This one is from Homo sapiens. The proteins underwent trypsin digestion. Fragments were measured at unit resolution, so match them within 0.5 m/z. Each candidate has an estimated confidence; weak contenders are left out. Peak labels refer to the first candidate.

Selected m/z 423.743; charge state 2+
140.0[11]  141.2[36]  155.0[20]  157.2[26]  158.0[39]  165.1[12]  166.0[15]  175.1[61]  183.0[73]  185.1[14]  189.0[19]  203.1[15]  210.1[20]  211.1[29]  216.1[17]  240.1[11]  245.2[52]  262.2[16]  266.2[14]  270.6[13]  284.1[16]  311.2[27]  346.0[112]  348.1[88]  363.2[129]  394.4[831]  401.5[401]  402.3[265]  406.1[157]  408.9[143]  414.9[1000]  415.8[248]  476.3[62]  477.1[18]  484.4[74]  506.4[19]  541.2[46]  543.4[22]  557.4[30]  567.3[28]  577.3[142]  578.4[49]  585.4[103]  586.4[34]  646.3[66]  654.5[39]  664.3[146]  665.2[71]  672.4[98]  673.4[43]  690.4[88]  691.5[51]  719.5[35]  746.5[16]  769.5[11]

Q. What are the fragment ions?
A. {"y1": 175.1, "y3": 363.2, "y4": 476.3, "y5": 577.3, "y6": 664.3, "b1": 183.0, "b4": 484.4, "b5": 585.4, "b6": 672.4, "y1-18": 157.2, "y1-17": 158.0, "y2-17": 245.2, "y3-17": 346.0, "y6-18": 646.3, "b5-18": 567.3, "b6-18": 654.5, "a5": 557.4, "prec-18(2+)": 414.9, "y4 M+1": 477.1, "y5 M+1": 578.4, "b5 M+1": 586.4, "y6 M+1": 665.2, "b6 M+1": 673.4}

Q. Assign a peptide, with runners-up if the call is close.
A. (+26)-RSTITSR
Estimated probability: 85%
Close rivals: n/a

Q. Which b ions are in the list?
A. b1, b4, b5 and b6.

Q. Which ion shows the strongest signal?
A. m/z 414.9 is identified as prec-18(2+), representing the whole peptide after loss of water.